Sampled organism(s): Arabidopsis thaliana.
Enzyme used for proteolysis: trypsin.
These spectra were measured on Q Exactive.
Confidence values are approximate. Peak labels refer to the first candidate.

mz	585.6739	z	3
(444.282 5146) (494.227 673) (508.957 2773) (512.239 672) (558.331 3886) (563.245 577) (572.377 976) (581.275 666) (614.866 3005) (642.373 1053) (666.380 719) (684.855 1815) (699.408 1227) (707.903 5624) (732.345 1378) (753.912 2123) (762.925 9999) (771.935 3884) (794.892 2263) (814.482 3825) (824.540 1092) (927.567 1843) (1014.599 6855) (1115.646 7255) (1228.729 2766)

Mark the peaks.
y4 at 444.282 | y5 +K at 572.377 | y7 +NQ at 814.482 | y8 +L at 927.567 | y9 +S at 1014.599 | y10 +T at 1115.646 | y10^2 at 558.331 | y11 +L at 1228.729 | y11^2 at 614.866 | y13^2 +GE at 707.903 | y14^2 +Q at 771.935 | y14-H2O^2 at 762.925

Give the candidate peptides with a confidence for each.
VIQGELTSLNQKPSLK
Probability correct: 99%